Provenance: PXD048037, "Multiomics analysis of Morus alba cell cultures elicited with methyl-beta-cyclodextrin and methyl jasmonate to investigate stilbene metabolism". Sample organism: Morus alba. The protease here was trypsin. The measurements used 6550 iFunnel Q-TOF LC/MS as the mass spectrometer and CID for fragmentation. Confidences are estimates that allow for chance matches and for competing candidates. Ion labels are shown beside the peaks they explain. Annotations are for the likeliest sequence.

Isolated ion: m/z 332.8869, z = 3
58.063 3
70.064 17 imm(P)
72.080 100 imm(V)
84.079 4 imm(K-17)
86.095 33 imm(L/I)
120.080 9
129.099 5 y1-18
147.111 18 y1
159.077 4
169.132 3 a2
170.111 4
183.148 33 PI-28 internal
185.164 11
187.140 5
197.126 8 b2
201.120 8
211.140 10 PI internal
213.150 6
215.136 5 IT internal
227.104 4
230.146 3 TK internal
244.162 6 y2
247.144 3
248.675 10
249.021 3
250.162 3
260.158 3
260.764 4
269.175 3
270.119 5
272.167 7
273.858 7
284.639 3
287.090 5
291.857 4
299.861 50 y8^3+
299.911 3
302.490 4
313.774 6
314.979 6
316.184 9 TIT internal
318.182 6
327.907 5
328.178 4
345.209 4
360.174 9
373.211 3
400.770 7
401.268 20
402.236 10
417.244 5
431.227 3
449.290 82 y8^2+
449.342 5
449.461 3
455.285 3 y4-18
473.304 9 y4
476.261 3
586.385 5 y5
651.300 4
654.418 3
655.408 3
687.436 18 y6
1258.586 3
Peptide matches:
#1 VPITITKPK - 98%
Calculated mass: 995.6379 Da
Explained intensity: 64%
Backbone bonds with an ion: 7 of 8
Neutral mass: 995.639 Da